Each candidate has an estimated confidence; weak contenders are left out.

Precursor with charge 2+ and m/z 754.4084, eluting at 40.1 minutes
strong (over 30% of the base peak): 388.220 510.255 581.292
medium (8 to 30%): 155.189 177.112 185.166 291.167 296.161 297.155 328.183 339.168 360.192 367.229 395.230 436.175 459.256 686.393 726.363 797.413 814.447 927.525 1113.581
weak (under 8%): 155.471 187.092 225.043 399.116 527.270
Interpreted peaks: 291.167 = y3+; 296.161 = b3+; 388.220 = y4+; 395.230 = b4+; 459.256 = y5+; 510.255 = b5+; 581.292 = b6+; 686.393 = y7+; 797.413 = y8-NH3+; 814.447 = y8+; 927.525 = y9+; 1113.581 = y11+
Sequences that fit:
1. [Gln->pyro-Glu]-QALVDALQQVAPGSK - 0.99
PTMs: cyclisation to pyroglutamate on the N-terminus
Calculated mass: 1506.8042 Da
Intensity explained: 67%
Cleavages seen: 9 of 14

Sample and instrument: Protein cleavage by trypsin. MS2 spectra: HCD, acquired on Orbitrap Exploris 240.